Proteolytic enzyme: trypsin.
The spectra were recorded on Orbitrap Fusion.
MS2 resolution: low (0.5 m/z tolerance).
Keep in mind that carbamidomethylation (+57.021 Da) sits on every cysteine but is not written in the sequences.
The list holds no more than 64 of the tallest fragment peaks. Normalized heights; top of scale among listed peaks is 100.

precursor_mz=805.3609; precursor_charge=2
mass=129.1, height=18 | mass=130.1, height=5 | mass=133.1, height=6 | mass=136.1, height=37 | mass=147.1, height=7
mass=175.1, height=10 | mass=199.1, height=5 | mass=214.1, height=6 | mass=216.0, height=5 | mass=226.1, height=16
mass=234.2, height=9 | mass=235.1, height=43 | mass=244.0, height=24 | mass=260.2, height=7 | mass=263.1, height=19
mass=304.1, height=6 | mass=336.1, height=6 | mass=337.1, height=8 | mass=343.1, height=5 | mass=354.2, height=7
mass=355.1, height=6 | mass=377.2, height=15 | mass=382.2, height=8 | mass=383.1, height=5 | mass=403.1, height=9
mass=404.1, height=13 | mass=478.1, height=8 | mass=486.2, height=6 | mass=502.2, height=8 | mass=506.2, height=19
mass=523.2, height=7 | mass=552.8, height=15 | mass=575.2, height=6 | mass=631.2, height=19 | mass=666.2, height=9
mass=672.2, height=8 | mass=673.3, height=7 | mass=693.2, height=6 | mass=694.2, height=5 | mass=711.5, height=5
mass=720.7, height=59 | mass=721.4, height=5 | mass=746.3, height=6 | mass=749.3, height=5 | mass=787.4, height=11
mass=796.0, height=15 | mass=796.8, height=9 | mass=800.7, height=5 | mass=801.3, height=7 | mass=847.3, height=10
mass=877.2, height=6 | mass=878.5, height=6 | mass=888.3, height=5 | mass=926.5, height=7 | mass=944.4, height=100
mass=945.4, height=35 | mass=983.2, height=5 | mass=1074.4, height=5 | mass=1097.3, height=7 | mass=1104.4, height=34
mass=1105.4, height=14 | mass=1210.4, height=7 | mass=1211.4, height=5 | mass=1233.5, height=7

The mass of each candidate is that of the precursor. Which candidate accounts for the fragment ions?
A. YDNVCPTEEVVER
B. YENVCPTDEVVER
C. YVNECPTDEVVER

Option C: YVNECPTDEVVER. A count of matched b and y ions gives 7 for A, 12 for B and 15 for C.

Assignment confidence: 99%
Identified fragments:
* 944.4 = y8
* 235.1 = a2
* 945.4 = y8 isotope
* 1104.4 = y9
* 506.2 = b4
* 631.2 = y5
* 263.1 = b2
* 552.8 = y9++
* 377.2 = b3
* 1105.4 = y9 isotope
* 175.1 = y1
* 847.3 = y7
* 666.2 = b5
* 403.1 = y3
* 478.1 = a4
* 502.2 = y4
* 926.5 = y8-H2O
* 1233.5 = y10
* 304.1 = y2
* 746.3 = y6